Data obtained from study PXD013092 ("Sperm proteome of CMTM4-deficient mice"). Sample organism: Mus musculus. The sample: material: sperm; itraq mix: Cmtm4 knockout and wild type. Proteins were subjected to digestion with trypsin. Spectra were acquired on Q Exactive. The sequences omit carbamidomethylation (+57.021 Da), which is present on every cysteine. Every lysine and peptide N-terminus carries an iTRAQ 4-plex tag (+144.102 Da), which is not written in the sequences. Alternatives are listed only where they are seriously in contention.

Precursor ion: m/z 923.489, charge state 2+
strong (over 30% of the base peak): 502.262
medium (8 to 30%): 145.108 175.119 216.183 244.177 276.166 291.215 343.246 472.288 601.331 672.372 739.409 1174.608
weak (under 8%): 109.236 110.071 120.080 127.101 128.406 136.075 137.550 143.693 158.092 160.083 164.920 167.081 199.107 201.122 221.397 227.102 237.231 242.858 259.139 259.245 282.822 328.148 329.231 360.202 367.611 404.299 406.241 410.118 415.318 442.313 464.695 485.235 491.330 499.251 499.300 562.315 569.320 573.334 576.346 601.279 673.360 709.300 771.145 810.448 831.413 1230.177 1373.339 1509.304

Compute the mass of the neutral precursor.
Result 1844.963 Da; calc: (m/z − 1.00728) × 2.

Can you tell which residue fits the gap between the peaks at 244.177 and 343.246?
The residue matching the gap of 99.069 is valine (V), residue mass 99.068.

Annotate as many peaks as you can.
mz,ion
175.119,y1
276.166,y2
502.262,y4
1174.608,y10
244.177,b1
343.246,b2
472.288,b3
601.331,b4
672.372,b5
158.092,y1-NH3
259.139,y2-NH3
485.235,y4-NH3
216.183,a1
573.334,a4
199.107,int(PE-CO)
201.122,int(SI)
227.102,int(PE)
328.148,int(PET)
673.360,int(PSIFLD)
120.080,Imm-F
145.108,intact tag

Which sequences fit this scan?
VVEEAPSIFLDPETR, 99%

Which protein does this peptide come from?
Propionyl-CoA carboxylase alpha chain, mitochondrial (Pcca, Q91ZA3), residues 295 to 309.